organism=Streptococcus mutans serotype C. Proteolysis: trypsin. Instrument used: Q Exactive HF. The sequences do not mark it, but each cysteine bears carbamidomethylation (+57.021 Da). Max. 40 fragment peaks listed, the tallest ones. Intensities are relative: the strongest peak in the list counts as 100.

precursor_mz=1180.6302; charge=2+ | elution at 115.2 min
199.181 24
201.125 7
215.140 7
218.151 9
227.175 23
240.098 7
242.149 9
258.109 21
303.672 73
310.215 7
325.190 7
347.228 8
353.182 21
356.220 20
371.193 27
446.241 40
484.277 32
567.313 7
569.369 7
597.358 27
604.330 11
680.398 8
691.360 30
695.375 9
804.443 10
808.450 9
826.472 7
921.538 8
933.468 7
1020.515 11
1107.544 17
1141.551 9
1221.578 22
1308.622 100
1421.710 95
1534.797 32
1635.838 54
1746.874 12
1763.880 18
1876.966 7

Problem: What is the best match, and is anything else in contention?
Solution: LLEQLQTIISNSSELSEQTVK
Conf.: 99%

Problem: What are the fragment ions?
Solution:
* 347.228 = y3
* 604.330 = y5
* 691.360 = y6
* 804.443 = y7
* 1020.515 = y9
* 1107.544 = y10
* 1221.578 = y11
* 1308.622 = y12
* 1421.710 = y13
* 1534.797 = y14
* 1635.838 = y15
* 1763.880 = y16
* 1876.966 = y17
* 227.175 = b2
* 356.220 = b3
* 484.277 = b4
* 597.358 = b5
* 826.472 = b7
* 1746.874 = y16-NH3
* 808.450 = b7-H2O
* 921.538 = b8-H2O
* 199.181 = a2
* 201.125 = int(IS)
* 215.140 = int(TI)
* 240.098 = int(EQ-H2O)
* 242.149 = int(QL)
* 258.109 = int(EQ)
* 353.182 = int(LEQ-H2O)
* 371.193 = int(LEQ)

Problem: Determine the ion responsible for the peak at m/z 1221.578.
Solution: For m/z 1221.578, the assignment is y11: the last 11 residues (NSSELSEQTVK), charge 1+.

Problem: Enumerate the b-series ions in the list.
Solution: b2, b3, b4, b5 and b7.

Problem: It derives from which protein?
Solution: DUF3137 domain-containing protein (IGS65_007945, A0AAX1K1G5), residues 219 to 239.